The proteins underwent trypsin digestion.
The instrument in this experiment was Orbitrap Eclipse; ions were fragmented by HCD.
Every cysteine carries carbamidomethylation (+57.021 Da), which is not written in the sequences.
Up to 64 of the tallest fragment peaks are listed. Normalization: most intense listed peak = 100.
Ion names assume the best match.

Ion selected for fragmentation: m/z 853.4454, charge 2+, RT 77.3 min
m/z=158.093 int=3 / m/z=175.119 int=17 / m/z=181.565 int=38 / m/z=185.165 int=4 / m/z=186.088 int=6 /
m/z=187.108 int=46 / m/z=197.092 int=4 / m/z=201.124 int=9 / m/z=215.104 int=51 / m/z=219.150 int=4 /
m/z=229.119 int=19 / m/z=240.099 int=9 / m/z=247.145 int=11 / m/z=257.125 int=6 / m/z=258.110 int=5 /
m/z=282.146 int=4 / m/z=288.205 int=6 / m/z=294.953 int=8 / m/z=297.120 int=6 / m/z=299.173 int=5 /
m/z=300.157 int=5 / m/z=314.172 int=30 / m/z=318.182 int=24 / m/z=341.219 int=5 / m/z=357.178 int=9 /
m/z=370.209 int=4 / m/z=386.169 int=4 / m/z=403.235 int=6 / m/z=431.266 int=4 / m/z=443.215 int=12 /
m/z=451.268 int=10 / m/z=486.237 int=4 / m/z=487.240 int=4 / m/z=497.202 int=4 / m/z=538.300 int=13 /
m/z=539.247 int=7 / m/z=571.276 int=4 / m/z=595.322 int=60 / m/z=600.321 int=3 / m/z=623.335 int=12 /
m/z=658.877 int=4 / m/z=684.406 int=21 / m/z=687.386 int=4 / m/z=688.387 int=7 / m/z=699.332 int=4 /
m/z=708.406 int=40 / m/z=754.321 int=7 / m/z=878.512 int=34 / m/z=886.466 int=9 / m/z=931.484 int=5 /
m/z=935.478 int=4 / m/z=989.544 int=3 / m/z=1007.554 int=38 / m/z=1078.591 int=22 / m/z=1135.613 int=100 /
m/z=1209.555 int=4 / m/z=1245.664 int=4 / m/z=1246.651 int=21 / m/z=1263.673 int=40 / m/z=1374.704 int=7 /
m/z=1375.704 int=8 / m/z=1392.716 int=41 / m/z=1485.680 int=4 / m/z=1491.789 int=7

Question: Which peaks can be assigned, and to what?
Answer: 175.119: y1 +R, 288.205: y2 +L, 451.268: y3 +Y, 538.300: y4 +S, 595.322: y5 +G, 708.406: y6 +L, 878.512: y7 +K(ac), 1007.554: y8 +E, 1078.591: y9 +A, 1135.613: y10 +G, 1263.673: y11 +Q, 1392.716: y12 +E, 1491.789: y13 +V, 215.104: b2 +DV, 314.172: b3 +V, 443.215: b4 +E, 571.276: b5 +Q, 699.332: b7 +GA, 158.093: y1-NH3, 989.544: y8-H2O, 1245.664: y11-H2O, 1246.651: y11-NH3, 623.335: y11-H2O²⁺, 1374.704: y12-H2O, 197.092: b2-H2O, 187.108: a2, 186.088: internal-QG, 201.124: internal-VE-CO, 229.119: internal-VE, 240.099: internal-EQ-H2O, 257.125: internal-QGA, 258.110: internal-EQ, 282.146: internal-EK(ac)-H2O, 300.157: internal-EK(ac), 341.219: internal-K(ac)LG, 357.178: internal-VEQ, 386.169: internal-EQGA, 1375.704: y12-H2O 13C

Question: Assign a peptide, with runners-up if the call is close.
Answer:
* DVVEQGAEK(ac)LGSYLR (prob. 99%)

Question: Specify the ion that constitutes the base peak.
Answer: The peak at m/z 1135.613 is y10: the last 10 residues (GAEKLGSYLR), charge 1+.